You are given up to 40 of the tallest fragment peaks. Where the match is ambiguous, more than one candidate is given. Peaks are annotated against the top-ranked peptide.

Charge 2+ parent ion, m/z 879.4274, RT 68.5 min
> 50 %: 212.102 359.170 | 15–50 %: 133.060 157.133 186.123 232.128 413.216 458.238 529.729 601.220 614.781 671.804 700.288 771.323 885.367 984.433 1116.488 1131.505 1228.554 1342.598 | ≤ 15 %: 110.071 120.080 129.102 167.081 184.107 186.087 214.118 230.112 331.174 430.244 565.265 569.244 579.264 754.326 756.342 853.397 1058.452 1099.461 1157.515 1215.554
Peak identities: 133.060 y1 +N | 232.128 y2 +V | 756.342 y7 | 1116.488 y11 | 1215.554 y12 +V | 214.118 y2-H2O | 1099.461 y11-NH3 | 157.133 a2 | 110.071 imm. H | 120.080 imm. F
Rank 1: IAPNFVMSAAHCVANVN
Reliability: 0.90
Modifications: none | Calculated monoisotopic mass: 1756.8389 Da | Error: +0.8 ppm | Explained intensity: 19% | Cleavages seen: 5 of 16 | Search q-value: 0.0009 | From protein: Neutrophil elastase (ELANE, P08246) | Residues: 60-76 | Taxon: Homo sapiens | Neutral mass: 1756.840 Da

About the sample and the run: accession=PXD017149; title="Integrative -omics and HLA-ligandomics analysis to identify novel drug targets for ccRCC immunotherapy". The material is from Homo sapiens. Recorded for this sample: material: tumor tissue; clinical group: clear cell renal cell carcinoma; extract: HLA class II peptides (Tü39 and L243 immunoprecipitation). The analysis was done without digesting the sample with a protease. Fragmentation was carried out by HCD, with LTQ Orbitrap as the instrument.